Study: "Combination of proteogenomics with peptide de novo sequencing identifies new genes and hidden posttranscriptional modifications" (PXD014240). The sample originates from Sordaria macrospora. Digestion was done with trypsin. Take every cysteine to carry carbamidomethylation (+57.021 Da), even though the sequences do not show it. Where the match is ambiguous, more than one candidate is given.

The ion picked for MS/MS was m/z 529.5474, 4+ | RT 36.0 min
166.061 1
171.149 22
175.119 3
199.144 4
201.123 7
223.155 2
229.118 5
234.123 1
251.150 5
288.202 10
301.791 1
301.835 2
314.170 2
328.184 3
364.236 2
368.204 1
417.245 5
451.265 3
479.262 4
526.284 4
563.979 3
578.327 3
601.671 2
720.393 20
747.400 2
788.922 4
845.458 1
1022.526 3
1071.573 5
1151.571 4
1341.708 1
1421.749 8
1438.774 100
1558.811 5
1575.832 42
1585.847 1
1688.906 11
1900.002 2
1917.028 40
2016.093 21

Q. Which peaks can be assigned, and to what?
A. 1438.774: y12+; 1575.832: y13+; 1917.028: y16+; 171.149: a2+; 2016.093: y17+; 1688.906: y14+; 288.202: y2+; 1421.749: y12-NH3+; 201.123: int(IS); 417.245: y3+; 229.118: int(DI); 251.150: int(LH); 1071.573: y9+; 1558.811: y13-NH3+; 479.262: int(DILH); 199.144: b2+; 175.119: y1+; 328.184: int(VDI); 1900.002: y16-NH3+; 314.170: b3+; 747.400: y6+; 223.155: int(LH-CO); 364.236: int(ILH); 368.204: int(PNR)

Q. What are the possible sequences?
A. VVDILHPNRPNISKDELR (0.99)

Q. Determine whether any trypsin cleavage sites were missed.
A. 1 found, after K14.

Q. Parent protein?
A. 40S ribosomal protein S24 (SMACR_06911, A0A8S8ZZP5), residues 27 to 44.

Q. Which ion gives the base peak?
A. The signal at m/z 1438.774 is annotated y12+: the last 12 residues (PNRPNISKDELR), charge 1+.